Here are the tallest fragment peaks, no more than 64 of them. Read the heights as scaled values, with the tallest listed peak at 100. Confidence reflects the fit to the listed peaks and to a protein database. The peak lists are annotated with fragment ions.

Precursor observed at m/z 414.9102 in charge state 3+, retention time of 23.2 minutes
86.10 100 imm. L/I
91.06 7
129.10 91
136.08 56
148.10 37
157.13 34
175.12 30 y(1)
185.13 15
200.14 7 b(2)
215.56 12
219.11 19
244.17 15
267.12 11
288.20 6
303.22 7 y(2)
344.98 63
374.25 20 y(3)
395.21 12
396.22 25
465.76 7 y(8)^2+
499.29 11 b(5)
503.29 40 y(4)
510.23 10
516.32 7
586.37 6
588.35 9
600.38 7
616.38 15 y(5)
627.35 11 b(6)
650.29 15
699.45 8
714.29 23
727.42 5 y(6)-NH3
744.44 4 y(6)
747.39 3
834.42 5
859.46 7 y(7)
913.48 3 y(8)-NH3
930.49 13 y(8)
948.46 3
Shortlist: {"KAIADQLEAKR": "near certain"}
Modified residues: none
Molecular formula: C53H95N17O17
Mass error: -0.3 ppm
Bond coverage: 9 of 10
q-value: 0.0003
Protein match: 60S ribosomal protein L19 (PF3D7_0614500, C6KSY6)
Protein's organism: Plasmodium falciparum
Neutral mass: 1241.709 Da
Residues the ladder does not order: K1-A2

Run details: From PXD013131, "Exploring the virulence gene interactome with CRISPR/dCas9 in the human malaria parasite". Sample origin: Plasmodium falciparum 3D7. Sample conditions: strain: 3D7. The digesting enzyme was trypsin. Fragmentation was carried out by HCD, with Q Exactive HF-X as the instrument.